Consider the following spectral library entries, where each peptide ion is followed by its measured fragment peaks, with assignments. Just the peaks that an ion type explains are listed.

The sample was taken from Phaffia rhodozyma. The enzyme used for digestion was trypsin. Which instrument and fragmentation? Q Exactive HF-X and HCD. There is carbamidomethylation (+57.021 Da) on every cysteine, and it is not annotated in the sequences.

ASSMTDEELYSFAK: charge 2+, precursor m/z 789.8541
129.102 <17> "y1-H2O"
130.086 <11> "y1-NH3"
131.081 <18> "a2"
136.076 <7> "imm Y"
141.066 <7> "b2-H2O"
147.113 <24> "y1"
159.076 <19> "b2"
191.085 <30> "SM-CO internal"
217.082 <9> "TD internal"
218.150 <31> "y2"
219.080 <26> "SM internal"
228.098 <100> "b3-H2O"
233.095 <11> "MT internal"
246.108 <40> "b3"
302.116 <9> "SMT-H2O internal"
320.127 <8> "SMT internal"
359.138 <11> "b4-H2O"
365.218 <28> "y3"
374.119 <10> "DEE internal"
452.250 <66> "y4"
475.166 <7> "TDEE internal"
487.203 <7> "DEEL internal"
615.313 <53> "y5"
701.813 <23> "y12-H2O^2"
728.397 <39> "y6"
857.439 <34> "y7"
968.473 <8> "y8-H2O"
986.482 <34> "y8"
1101.509 <62> "y9"
1184.548 <10> "y10-H2O"
1202.557 <93> "y10"
1333.598 <18> "y11"
1420.629 <12> "y12"
Confidence: 0.99

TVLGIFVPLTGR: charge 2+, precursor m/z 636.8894
120.081 <4> "imm F"
173.128 <74> "a2"
175.119 <4> "y1"
201.123 <66> "b2"
284.197 <7> "LGI internal"
314.207 <6> "b3"
318.181 <6> "GIF internal"
353.218 <14> "b4-H2O"
371.228 <25> "b4"
417.249 <6> "GIFV internal"
466.302 <6> "b5-H2O"
526.298 <8> "y5-NH3"
543.324 <78> "y5"
642.393 <30> "y6"
789.461 <100> "y7"
902.546 <16> "y8"
959.567 <65> "y9"
1072.651 <45> "y10"
Confidence: 0.99

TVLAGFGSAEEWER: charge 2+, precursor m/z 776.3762
120.081 <13> "imm F"
157.133 <10> "LA-CO internal"
173.128 <80> "a2"
175.119 <15> "y1"
185.128 <13> "LA internal"
201.123 <100> "b2"
241.082 <8> "EE-H2O internal"
242.150 <11> "LAG internal"
259.092 <33> "EE internal"
314.207 <41> "b3"
424.257 <8> "b5-H2O"
490.239 <10> "y3"
619.281 <10> "y4"
748.325 <10> "y5"
786.418 <9> "b9-H2O"
819.361 <15> "y6"
906.393 <19> "y7"
963.416 <76> "y8"
1110.485 <31> "y9"
1167.506 <84> "y10"
1238.542 <61> "y11"
1351.627 <28> "y12"
Confidence: 0.99